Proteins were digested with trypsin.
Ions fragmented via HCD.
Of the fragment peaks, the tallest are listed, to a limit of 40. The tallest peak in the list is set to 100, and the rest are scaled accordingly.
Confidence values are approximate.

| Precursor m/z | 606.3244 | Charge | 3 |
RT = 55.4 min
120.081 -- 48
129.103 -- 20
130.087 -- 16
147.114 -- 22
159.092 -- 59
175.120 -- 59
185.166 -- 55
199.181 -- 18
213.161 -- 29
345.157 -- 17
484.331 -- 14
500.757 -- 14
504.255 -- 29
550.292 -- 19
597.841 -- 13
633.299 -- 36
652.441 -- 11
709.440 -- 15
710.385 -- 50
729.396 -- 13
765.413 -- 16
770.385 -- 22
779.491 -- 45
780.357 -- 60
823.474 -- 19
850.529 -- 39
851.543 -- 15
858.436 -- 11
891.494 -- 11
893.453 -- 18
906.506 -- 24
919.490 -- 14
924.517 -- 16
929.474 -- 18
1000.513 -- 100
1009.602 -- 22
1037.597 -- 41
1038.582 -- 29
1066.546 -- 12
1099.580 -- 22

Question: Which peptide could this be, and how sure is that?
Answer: LRPDVEITLFESQNR
Probability: 0.99

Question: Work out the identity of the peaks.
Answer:
* 175.120 = y1
* 710.385 = b6
* 120.081 = imm. F
* 1037.597 = b9
* 633.299 = y5
* 504.255 = y4
* 906.506 = b8-H2O
* 1009.602 = a9
* 823.474 = b7
* 893.453 = y7
* 924.517 = b8

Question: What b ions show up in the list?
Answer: b6, b7, b8 and b9.

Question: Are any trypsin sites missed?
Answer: There are none.

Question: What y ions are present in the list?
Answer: y1, y4, y5 and y7.

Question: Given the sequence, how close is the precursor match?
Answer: Error in ppm: +1.9 (calculated m/z 606.3232).